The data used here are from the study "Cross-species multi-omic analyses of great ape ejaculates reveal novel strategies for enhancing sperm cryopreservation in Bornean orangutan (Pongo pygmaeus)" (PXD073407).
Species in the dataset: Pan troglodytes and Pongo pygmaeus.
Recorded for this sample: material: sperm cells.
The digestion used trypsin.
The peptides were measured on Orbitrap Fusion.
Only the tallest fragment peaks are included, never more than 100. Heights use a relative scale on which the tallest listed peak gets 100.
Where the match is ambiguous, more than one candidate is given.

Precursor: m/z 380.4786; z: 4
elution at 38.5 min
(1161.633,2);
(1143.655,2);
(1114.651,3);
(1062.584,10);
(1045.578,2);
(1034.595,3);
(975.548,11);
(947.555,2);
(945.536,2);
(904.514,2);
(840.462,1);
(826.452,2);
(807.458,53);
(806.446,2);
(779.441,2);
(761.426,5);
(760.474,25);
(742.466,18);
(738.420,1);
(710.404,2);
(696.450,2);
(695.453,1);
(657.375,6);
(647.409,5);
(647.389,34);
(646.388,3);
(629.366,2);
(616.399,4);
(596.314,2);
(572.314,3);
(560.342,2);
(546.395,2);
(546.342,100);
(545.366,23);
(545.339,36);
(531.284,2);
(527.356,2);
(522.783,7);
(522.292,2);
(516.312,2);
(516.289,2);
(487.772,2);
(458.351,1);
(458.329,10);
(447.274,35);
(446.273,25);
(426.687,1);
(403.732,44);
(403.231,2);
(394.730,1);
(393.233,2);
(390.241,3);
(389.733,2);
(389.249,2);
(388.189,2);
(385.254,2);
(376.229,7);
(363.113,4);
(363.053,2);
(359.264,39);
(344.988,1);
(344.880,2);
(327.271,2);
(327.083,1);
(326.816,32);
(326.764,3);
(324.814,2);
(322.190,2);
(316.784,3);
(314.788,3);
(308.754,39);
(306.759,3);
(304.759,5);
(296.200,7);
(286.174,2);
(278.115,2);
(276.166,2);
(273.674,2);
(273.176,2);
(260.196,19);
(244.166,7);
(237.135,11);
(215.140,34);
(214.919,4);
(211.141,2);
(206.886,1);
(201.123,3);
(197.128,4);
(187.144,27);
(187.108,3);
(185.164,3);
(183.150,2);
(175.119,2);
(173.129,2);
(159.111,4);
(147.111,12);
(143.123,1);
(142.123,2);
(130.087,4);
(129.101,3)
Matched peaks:
mz,ion
546.342,y11-NH3++
403.732,b8++
359.264,y3
545.366,y5
260.196,y2
147.111,y1
237.135,b2
458.329,y4
376.229,parent-NH3++++
522.783,b11-NH3++
616.399,y6
130.087,y1-NH3
129.101,y1-H2O
572.314,b12-NH3++
806.446,b8
487.772,b10++
531.284,b11++
286.174,int. SVV
522.292,b11-H2O++
527.356,y5-H2O
596.314,b6
394.730,b8-H2O++
695.453,y7-H2O
Top candidate: VHSSGKPIPASVVLK
Match probability: 99%
PTMs: none
Monoisotopic mass: 1517.8930 Da
Matched intensity: 36%
Backbone bonds with an ion: 9 of 14
Observed mass: 1517.885 Da
Residues whose order the peaks leave open: V1-H2, S3-K6, P7-I8
Another precursor seems to contribute: LTVGLTR (2+), giving y1 175.119, b2 215.140, y2 276.166, y3 389.249, y4 446.273, y5 545.339, y6 646.388